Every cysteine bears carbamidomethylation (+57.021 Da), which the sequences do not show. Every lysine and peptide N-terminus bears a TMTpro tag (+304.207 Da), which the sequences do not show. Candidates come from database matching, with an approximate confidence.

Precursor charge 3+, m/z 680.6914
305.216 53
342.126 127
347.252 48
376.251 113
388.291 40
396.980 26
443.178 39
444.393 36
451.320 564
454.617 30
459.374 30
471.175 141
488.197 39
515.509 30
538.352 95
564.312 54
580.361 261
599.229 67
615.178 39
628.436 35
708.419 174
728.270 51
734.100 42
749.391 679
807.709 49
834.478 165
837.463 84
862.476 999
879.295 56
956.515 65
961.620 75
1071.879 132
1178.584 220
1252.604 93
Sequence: AMGQGLPDEEQEK
ID confidence: 0.99
Next best: none found
Modified residues: only the fixed ones
Calculated mass: 2039.0491 Da
Precursor error: +1.6 ppm
Bond coverage: 8 of 12
Protein match: Ribosomal biogenesis protein LAS1L (LAS1L, Q9Y4W2)
Protein positions: 487-499
Precursor neutral mass: 2039.052 Da
Residues the ladder does not order: M2-G3, Q4-G5, P7-E9
Peak labels: 305.216 is tag ion, 342.126 is int(PDE), 376.251 is b1, 451.320 is y1, 564.312 is b3, 580.361 is y2, 599.229 is int(PDEEQ), 708.419 is y3, 728.270 is int(PDEEQE), 749.391 is b5, 834.478 is a6, 837.463 is y4, 862.476 is b6, 1178.584 is y7

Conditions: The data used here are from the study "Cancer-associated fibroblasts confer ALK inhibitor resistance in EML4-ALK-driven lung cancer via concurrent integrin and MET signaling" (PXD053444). Sample from Homo sapiens. Digestion of the proteins employed trypsin. Mass spectrometer used: Q Exactive.